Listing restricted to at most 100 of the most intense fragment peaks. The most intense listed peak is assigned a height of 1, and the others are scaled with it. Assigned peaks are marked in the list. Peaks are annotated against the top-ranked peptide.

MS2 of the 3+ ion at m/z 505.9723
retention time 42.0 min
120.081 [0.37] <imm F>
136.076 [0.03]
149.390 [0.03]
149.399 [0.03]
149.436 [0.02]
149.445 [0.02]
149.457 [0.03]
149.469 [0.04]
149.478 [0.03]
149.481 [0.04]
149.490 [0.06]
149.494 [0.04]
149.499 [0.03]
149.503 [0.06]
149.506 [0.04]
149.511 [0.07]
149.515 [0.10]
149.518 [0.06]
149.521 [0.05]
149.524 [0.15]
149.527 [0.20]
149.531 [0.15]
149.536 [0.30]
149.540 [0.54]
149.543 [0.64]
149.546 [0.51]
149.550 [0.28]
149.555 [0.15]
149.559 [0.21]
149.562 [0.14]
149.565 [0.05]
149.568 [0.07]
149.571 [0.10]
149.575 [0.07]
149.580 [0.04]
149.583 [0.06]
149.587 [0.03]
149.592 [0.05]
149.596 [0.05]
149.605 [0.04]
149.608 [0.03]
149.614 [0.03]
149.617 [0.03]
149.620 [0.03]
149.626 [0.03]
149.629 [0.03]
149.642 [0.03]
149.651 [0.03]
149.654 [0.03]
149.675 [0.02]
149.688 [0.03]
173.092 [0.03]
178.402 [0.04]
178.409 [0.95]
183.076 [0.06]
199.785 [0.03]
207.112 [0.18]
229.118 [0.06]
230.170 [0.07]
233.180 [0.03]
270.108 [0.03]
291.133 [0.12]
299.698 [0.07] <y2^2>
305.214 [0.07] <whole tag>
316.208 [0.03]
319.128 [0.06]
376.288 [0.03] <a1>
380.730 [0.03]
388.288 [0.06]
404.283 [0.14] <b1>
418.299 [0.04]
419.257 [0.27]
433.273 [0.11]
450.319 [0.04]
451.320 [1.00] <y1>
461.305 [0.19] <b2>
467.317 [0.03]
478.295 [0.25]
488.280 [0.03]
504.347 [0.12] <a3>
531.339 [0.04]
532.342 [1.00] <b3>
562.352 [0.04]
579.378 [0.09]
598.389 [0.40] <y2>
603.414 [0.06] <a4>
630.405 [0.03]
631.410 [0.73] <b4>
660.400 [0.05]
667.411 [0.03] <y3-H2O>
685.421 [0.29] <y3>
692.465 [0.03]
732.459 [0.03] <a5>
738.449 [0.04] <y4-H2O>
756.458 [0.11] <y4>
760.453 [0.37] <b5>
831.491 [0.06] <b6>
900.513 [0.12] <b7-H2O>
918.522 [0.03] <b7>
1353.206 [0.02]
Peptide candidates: {"[TMTpro]-VGAVEASFK[TMTpro]": 0.99}
Formula: C57[13C]14H116N12[15N]4O19
Precursor error: -0.2 ppm
Backbone bonds with an ion: 8 of 8
Protein match: Pyruvate kinase PKM (PKM, P14618)
Location: 414-422
Organism: Homo sapiens
Cleavage: one end was not made by the enzyme
Order not shown by the fragments: none

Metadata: The sample derives from Homo sapiens. Conditions of this sample: strain: HCT116; material: cell lysate; extract: soluble fraction after 48-58 °C heat gradient; multiplexed treatments: water control, O-acetyl-ADP-ribose, ADP-ribose, nicotinamide, NAD, AMP (1 mM each). Proteolysis: trypsin. How were the spectra acquired? On Orbitrap Fusion Lumos, using HCD.